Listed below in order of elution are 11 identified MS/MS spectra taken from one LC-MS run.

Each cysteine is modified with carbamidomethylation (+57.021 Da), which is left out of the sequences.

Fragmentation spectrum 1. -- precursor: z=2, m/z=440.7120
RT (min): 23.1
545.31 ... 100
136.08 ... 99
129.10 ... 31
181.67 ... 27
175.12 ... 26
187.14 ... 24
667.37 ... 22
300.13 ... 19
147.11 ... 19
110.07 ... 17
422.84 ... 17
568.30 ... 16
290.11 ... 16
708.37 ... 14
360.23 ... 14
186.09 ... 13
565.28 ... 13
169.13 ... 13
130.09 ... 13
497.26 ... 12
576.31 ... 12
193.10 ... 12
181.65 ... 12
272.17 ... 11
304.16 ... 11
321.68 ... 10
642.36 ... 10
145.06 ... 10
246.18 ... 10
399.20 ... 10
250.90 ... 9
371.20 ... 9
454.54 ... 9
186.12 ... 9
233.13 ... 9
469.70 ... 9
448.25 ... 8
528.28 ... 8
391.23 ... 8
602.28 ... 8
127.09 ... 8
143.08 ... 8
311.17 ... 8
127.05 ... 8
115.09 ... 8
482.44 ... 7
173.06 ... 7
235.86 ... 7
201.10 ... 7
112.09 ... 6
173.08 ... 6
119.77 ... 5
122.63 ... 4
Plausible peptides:
1. DGYGQNVK [confident]
PTMs: none
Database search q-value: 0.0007
Residues the ladder does not order: D1-G2, G4-Q5
Ions assigned: 129.10 y1-H2O | 130.09 y1-NH3 | 136.08 immonium Y | 145.06 a2 | 147.11 y1 | 173.06 b2 | 246.18 y2 | 300.13 int(GQN) | 360.23 y3 | 399.20 int(GQNV) | 528.28 y5-NH3 | 545.31 y5 | 708.37 y6

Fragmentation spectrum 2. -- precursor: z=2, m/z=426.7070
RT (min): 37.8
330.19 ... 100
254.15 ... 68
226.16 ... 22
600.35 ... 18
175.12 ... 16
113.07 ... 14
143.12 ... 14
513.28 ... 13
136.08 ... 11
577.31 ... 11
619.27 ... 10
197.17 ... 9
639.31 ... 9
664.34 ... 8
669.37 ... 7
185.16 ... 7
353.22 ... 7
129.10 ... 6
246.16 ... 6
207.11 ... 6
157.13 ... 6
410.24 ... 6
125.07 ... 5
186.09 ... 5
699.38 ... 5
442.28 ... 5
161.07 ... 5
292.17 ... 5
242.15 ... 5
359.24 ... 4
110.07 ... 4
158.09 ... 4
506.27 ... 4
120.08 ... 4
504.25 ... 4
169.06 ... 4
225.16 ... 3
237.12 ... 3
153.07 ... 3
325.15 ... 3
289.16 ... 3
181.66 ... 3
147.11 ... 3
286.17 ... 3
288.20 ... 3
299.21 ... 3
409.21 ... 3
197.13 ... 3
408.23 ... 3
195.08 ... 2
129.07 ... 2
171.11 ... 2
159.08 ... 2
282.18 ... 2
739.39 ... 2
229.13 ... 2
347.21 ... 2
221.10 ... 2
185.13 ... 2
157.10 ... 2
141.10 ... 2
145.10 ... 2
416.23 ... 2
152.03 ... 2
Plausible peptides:
1. GMSAM[+15.9949]LAR [probable]
PTMs: oxidation on M5
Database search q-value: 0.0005
Residues the ladder does not order: G1-M2
Ions assigned: 158.09 y1-NH3 | 161.07 a2 | 175.12 y1 | 229.13 y2-NH3 | 246.16 y2 | 289.16 y5^2 | 359.24 y3 | 442.28 y4-CH4SO | 506.27 y4 | 577.31 y5 | 600.35 y6-CH4SO | 664.34 y6

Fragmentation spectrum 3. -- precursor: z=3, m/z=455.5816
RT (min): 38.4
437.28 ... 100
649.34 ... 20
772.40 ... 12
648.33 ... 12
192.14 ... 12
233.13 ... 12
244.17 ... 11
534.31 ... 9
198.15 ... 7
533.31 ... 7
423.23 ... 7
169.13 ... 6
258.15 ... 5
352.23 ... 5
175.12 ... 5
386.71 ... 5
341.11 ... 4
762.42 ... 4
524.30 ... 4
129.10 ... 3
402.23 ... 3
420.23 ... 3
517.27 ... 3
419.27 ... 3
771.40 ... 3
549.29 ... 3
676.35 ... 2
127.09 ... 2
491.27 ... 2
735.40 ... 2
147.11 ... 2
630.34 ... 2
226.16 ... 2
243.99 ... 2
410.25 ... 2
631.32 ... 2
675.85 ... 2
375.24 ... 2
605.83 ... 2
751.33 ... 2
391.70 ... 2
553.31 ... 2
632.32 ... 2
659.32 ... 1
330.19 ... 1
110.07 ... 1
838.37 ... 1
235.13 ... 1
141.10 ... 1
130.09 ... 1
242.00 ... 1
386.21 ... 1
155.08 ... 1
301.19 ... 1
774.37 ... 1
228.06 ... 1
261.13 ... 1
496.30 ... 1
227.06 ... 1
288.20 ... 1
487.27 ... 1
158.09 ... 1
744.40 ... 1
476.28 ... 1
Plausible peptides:
1. GPVRNPNLDSAPK [probable]
PTMs: none
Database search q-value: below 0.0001
Residues the ladder does not order: G1-P2, V3-R4, S10-A11
Ions assigned: 127.09 a2 | 129.10 y1-H2O | 130.09 y1-NH3 | 147.11 y1 | 155.08 b2 | 226.16 a3 | 244.17 y2 | 402.23 y4 | 410.25 b4 | 496.30 a5 | 517.27 y5 | 524.30 b5 | 605.83 y11^2 | 630.34 y6 | 735.40 b7 | 744.40 y7
Likely co-fragmented peptide: M[+15.9949]IDGTSLR, charge 2, m/z 454.73; its peaks: 175.12 y1 | 261.13 b2 | 288.20 y2 | 375.24 y3 | 476.28 y4 | 533.31 y5 | 648.33 y6

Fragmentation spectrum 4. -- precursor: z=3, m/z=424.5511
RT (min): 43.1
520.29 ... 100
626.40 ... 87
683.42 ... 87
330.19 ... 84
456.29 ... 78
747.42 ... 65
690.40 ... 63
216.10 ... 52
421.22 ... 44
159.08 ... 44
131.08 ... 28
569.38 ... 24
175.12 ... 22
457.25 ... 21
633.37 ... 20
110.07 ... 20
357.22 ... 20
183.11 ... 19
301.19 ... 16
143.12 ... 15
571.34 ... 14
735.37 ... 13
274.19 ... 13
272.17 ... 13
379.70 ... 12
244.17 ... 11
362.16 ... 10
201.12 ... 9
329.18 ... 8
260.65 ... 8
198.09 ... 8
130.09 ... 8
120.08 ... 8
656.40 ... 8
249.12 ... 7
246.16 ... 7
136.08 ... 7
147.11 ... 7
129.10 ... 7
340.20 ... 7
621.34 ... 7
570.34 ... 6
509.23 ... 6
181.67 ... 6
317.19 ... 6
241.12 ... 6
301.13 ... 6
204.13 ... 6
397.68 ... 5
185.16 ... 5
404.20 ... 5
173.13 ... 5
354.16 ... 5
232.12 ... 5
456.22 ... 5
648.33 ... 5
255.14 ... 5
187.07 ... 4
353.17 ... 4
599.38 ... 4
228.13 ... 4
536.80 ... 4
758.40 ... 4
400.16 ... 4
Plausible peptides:
1. EVGEVHAQAFGK [probable]
PTMs: none
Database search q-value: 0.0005
Residues the ladder does not order: E1-V5, A7-F10
Ions assigned: 110.07 immonium H | 120.08 immonium F | 129.10 y1-H2O | 130.09 y1-NH3 | 147.11 y1 | 201.12 a2 | 204.13 y2 | 379.70 y7^2 | 621.34 y6 | 758.40 y7
Likely co-fragmented peptide: TGGLVM[+15.9949]VR, charge 2, m/z 424.74; its peaks: 159.08 b2 | 175.12 y1 | 216.10 b3 | 274.19 y2 | 329.18 b4 | 421.22 y3 | 520.29 y4 | 633.37 y5 | 690.40 y6 | 747.42 y7

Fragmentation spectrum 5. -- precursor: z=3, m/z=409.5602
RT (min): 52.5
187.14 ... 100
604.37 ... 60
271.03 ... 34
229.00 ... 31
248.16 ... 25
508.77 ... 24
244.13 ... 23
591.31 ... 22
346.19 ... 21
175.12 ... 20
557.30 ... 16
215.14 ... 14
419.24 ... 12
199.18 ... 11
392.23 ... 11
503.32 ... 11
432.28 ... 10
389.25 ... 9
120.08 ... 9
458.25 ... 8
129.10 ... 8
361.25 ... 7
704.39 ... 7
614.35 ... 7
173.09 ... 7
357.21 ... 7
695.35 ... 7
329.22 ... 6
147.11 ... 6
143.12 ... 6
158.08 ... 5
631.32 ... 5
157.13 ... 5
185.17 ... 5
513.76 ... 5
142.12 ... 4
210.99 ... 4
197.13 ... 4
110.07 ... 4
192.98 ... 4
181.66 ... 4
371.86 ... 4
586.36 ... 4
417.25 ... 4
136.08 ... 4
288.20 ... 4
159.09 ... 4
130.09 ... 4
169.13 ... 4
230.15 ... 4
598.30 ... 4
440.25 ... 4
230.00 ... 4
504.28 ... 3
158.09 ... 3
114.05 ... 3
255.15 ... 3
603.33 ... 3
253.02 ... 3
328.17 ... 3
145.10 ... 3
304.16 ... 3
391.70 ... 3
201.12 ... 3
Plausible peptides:
1. LPTQRPDFPR [confident]
PTMs: none
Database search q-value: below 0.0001
Residues the ladder does not order: P6-D7, F8-P9
Ions assigned: 120.08 immonium F | 158.09 y1-NH3 | 175.12 y1 | 255.15 y2-NH3 | 371.86 y9^3 | 419.24 y3 | 440.25 b4 | 458.25 y7^2 | 508.77 y8^2 | 557.30 y9^2 | 631.32 y5

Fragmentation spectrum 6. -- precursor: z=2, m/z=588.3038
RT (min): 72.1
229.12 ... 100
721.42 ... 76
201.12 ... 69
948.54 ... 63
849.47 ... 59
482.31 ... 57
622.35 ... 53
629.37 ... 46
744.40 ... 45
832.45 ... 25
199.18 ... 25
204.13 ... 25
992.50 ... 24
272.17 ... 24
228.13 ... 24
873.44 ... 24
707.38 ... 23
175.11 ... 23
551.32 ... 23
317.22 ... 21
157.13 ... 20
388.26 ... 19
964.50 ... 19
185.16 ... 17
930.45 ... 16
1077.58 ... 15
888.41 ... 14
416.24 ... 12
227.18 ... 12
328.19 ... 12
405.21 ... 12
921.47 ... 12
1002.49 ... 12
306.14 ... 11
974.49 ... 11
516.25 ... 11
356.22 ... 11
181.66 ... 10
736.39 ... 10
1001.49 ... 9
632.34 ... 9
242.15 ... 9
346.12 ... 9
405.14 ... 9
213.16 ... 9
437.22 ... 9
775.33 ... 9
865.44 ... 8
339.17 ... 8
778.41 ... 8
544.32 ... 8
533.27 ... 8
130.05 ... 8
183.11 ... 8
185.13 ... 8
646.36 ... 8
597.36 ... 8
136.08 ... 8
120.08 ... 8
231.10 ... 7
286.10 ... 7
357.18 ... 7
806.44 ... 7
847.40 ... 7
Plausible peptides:
1. LIELQM[+15.9949]EGAVG [probable]
PTMs: oxidation on M6
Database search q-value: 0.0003
Residues the ladder does not order: L4-Q5, V10-G11
Ions assigned: 175.11 y2 | 199.18 a2 | 227.18 b2 | 228.13 y3-H2O | 356.22 b3 | 597.36 b5 | 744.40 b6 | 873.44 b7 | 930.45 b8 | 1001.49 b9 | 1002.49 b9 13C
Likely co-fragmented peptide: VEVQVAYAIGK, charge 2, m/z 588.84; its peaks: 204.13 y2 | 229.12 b2 | 317.22 y3 | 328.19 b3 | 388.26 y4 | 551.32 y5 | 622.35 y6 | 721.42 y7

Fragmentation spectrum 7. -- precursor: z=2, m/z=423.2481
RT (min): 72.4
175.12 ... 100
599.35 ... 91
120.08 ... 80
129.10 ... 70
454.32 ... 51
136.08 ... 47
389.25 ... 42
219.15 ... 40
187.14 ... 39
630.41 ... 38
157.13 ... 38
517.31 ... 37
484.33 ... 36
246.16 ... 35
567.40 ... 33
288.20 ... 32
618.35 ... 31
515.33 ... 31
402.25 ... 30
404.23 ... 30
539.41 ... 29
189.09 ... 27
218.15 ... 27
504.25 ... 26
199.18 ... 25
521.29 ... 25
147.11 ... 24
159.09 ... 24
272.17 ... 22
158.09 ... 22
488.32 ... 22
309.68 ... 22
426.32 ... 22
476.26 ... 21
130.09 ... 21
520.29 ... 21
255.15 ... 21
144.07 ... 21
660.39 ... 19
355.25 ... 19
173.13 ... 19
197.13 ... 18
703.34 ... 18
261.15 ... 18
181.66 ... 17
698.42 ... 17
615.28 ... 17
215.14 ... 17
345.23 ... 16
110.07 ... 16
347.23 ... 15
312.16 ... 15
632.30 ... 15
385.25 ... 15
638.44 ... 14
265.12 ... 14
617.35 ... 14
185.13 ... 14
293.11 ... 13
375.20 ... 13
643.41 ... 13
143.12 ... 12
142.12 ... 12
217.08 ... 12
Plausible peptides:
1. FVDVLPR [confident]
PTMs: none
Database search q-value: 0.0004
Residues the ladder does not order: none
Ions assigned: 120.08 immonium F | 158.09 y1-NH3 | 175.12 y1 | 219.15 a2 | 255.15 y2-NH3 | 272.17 y2 | 385.25 y3 | 484.33 y4 | 599.35 y5 | 698.42 y6
Likely co-fragmented peptide: RVVVLAQEEAR, charge 3, m/z 423.91; its peaks: 246.16 y2 | 355.25 b3 | 375.20 y3 | 454.32 b4 | 567.40 b5 | 632.30 y5 | 638.44 b6 | 703.34 y6

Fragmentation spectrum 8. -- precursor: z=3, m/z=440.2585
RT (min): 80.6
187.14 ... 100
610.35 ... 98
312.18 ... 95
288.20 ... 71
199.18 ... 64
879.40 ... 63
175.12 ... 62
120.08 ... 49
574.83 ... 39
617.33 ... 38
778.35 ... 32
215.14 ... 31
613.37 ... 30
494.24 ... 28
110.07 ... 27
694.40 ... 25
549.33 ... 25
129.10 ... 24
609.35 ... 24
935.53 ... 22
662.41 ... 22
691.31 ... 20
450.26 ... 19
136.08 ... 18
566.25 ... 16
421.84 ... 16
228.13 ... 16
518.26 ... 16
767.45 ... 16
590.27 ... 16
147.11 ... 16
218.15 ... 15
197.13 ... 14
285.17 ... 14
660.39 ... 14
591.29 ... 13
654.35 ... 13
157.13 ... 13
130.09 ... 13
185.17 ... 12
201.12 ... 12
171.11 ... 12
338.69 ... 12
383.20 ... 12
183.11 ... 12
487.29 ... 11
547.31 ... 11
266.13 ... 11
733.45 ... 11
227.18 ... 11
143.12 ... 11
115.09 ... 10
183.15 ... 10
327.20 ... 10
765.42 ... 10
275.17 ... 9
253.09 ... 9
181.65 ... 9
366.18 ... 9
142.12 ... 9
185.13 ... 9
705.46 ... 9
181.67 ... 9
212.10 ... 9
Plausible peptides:
1. VAGRPAGPPIRLD [confident]
PTMs: none
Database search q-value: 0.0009
Residues the ladder does not order: P5-A6, P9-D13
Ions assigned: 143.12 a2 | 171.11 b2 | 228.13 b3 | 450.26 b10-NH3^2 | 574.83 y11^2 | 609.35 b7 | 610.35 y12^2 | 613.37 y5 | 767.45 y7 | 935.53 y9
Likely co-fragmented peptide: LITLTSTYDHR, charge 3, m/z 440.57; its peaks: 175.12 y1 | 227.18 b2 | 312.18 y2 | 590.27 y4 | 691.31 y5 | 778.35 y6 | 879.40 y7

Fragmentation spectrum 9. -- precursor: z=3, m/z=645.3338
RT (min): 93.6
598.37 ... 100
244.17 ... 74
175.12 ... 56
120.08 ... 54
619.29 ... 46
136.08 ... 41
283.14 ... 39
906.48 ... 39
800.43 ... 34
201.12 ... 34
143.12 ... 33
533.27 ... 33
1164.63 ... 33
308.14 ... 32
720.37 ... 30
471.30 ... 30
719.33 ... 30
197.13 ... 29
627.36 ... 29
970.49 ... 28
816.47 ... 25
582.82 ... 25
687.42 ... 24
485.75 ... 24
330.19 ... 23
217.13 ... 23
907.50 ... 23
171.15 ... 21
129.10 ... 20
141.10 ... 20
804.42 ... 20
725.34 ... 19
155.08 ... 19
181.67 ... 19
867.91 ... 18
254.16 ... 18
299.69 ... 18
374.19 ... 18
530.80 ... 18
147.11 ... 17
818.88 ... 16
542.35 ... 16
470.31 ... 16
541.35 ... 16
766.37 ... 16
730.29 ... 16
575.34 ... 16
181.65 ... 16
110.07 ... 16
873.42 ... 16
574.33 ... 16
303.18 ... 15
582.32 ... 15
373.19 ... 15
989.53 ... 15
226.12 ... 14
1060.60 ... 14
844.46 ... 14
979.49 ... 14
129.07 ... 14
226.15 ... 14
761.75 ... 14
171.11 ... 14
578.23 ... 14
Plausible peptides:
1. GIELATGYSELSDPVVQR [probable]
PTMs: none
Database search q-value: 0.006
Residues the ladder does not order: G1-I2, E3-L11, S12-D13, P14-V16
Ions assigned: 136.08 immonium Y | 143.12 a2 | 171.11 b2 | 175.12 y1 | 299.69 y5^2 | 303.18 y2 | 598.37 y5 | 800.43 y7

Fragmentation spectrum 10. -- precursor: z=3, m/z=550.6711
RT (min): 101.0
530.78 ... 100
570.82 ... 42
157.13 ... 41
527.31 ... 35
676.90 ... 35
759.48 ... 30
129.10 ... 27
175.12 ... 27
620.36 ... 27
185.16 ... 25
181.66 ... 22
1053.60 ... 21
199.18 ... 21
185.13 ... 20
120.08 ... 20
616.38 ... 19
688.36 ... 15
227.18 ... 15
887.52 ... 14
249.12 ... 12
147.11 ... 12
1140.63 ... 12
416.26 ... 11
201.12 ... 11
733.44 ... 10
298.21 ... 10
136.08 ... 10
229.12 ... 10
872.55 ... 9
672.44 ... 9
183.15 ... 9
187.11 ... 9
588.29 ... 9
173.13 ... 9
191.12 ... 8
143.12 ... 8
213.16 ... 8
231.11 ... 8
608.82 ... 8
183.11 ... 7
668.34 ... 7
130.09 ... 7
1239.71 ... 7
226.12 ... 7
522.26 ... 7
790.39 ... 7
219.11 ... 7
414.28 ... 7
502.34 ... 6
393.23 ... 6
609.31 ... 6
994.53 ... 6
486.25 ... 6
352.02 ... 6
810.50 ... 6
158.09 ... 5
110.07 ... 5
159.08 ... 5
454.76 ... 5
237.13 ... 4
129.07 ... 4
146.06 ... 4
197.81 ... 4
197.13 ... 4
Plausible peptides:
1. ALILVSPEDRPALKK [probable]
PTMs: none
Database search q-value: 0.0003
Residues the ladder does not order: A1-L2, P7-K14
Ions assigned: 129.10 y1-H2O | 130.09 y1-NH3 | 147.11 y1 | 157.13 a2 | 185.13 b2 | 298.21 b3 | 527.31 y9^2 | 570.82 y10^2 | 620.36 y11^2 | 676.90 y12^2 | 733.44 y13^2 | 1053.60 y9 | 1140.63 y10 | 1239.71 y11

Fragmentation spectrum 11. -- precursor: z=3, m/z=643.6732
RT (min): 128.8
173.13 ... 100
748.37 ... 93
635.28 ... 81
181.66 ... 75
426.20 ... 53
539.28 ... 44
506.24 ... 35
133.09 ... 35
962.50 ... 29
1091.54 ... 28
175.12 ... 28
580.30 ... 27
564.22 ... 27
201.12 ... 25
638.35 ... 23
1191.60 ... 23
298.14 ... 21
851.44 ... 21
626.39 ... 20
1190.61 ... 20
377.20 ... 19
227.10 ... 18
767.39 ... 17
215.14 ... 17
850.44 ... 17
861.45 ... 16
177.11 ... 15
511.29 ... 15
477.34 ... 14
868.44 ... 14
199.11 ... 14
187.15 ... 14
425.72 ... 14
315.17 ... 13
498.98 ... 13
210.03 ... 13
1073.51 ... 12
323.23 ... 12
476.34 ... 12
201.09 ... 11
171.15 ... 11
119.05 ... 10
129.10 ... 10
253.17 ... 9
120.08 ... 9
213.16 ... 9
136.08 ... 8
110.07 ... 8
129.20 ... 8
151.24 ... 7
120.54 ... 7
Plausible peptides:
1. TVPEAQIVETLIEEAMR [confident]
PTMs: none
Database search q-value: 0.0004
Residues the ladder does not order: T1-V2, P3-I7, A15-M16
Ions assigned: 173.13 a2 | 175.12 y1 | 187.15 int(TL-CO) | 199.11 int(PE-CO) | 201.09 int(EA) | 201.12 b2 | 213.16 int(IV) | 215.14 int(TL) | 227.10 int(PE) | 298.14 int(PEA) | 377.20 y3 | 426.20 int(PEAQ) | 506.24 y4 | 539.28 int(PEAQI) | 635.28 y5 | 638.35 int(PEAQIV) | 748.37 y6 | 861.45 y7 | 962.50 y8 | 1091.54 y9 | 1190.61 y10

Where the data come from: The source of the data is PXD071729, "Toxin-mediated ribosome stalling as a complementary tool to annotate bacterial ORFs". The sample was sourced from Mycobacterium tuberculosis H37Rv. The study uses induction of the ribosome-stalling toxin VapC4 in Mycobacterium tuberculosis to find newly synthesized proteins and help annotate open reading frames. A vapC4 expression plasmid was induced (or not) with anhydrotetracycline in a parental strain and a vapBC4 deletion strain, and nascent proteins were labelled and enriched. The digesting enzyme was trypsin. MS/MS acquired on Orbitrap Eclipse.